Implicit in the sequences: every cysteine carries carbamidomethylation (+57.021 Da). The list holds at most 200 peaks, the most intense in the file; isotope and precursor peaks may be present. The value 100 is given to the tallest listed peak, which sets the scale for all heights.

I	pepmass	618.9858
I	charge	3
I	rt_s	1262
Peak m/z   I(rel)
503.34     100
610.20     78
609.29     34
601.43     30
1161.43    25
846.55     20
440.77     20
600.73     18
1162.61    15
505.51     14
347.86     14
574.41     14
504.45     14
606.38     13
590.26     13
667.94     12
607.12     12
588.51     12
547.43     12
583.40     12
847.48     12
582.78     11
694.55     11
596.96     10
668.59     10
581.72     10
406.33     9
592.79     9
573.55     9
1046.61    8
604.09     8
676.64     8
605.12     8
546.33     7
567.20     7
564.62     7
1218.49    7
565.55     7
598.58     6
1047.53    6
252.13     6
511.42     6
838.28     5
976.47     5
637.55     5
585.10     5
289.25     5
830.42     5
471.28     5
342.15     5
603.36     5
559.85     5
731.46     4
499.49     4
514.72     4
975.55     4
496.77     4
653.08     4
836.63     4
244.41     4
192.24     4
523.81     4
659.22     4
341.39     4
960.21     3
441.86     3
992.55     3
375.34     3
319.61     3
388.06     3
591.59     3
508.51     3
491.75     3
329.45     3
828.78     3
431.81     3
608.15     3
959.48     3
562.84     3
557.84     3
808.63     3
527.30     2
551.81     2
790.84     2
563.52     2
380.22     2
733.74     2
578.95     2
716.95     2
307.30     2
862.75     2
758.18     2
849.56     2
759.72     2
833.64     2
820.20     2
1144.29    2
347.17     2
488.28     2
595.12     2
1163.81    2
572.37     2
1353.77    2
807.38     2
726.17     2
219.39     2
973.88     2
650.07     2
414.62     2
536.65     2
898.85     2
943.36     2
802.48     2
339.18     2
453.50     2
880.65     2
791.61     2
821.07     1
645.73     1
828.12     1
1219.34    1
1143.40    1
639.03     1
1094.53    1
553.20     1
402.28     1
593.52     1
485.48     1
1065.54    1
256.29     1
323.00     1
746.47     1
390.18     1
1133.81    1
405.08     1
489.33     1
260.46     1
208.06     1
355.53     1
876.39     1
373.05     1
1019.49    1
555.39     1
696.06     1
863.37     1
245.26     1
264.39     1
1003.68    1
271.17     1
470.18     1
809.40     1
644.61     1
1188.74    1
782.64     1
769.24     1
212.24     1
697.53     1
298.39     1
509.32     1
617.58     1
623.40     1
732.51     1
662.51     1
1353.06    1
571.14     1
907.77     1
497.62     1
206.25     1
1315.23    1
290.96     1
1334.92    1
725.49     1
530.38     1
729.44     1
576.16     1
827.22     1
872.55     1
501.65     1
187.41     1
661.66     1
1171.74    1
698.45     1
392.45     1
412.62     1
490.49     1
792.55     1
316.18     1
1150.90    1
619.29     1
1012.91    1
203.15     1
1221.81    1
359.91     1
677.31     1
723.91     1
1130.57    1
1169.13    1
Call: SPGTR(+6)PEDEADGK(+6)PPQR(+6) (prob. 99%)
Modifications: a heavy SILAC label on R5, a heavy SILAC label on K13 and a heavy SILAC label on R17
Observed mass: 1853.936 Da
Peak labels: 503.34 is y4 | 610.20 is b12^2+ | 1161.43 is b11 | 846.55 is b8 | 440.77 is y8^2+ | 1162.61 is b11 isotope | 505.51 is y9^2+ or b5 | 347.86 is y6^2+ | 574.41 is a6 | 504.45 is y4 isotope | 590.26 is y16^3+ | 847.48 is b8 isotope | 694.55 is y6 | 581.72 is b11^2+ | 406.33 is y3 | 1046.61 is b10 | 1218.49 is b12 | 1047.53 is b10 isotope | 637.55 is y5 | 731.46 is b7 | 975.55 is b9 | 523.81 is b10^2+ | 562.84 is y10^2+ | 1219.34 is b12 isotope | 732.51 is b7 isotope

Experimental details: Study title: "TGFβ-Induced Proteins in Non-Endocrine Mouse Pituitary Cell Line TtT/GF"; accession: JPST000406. Species of origin: Mus musculus. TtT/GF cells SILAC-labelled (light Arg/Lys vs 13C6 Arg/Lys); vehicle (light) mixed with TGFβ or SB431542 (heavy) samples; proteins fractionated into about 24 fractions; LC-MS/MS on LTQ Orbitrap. Experimental condition: strain: TtT/GF; material: cultured cells; silac mix: vehicle (light) and SB431542 TGFβ receptor I inhibitor (heavy); fraction: fraction 5. Protein cleavage by trypsin. Data were collected on LTQ Orbitrap. Expect fragment mass errors of up to 0.5 m/z.